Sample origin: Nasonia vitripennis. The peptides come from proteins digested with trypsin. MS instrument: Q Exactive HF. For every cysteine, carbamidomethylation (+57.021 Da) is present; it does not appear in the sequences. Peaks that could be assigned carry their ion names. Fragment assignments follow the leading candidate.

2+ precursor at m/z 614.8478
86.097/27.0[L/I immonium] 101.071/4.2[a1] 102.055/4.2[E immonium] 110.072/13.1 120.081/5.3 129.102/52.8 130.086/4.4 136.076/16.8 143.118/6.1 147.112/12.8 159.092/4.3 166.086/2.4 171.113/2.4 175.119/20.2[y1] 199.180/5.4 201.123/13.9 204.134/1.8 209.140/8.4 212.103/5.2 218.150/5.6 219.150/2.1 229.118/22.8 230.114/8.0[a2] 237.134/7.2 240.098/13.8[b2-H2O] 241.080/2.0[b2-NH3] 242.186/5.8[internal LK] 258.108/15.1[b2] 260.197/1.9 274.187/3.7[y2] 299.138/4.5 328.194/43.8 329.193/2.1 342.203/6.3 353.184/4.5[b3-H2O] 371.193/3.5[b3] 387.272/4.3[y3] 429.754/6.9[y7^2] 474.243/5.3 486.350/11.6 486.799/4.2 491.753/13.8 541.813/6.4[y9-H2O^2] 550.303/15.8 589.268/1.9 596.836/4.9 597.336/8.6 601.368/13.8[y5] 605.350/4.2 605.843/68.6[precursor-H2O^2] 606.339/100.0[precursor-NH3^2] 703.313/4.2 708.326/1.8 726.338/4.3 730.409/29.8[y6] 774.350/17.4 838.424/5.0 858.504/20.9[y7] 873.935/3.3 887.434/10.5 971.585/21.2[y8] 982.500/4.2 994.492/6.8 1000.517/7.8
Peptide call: QELKEDVIVR (confidence 99%)
Precursor mass error: -1.0 ppm
Share of listed intensity explained: 50%
Cleavages seen: 7 of 9
From protein: PCI domain-containing protein (A0A7M6UV03)
Location: 312-321
Protein's organism: Nasonia vitripennis
Residues the ladder does not order: Q1-E2, D6-V7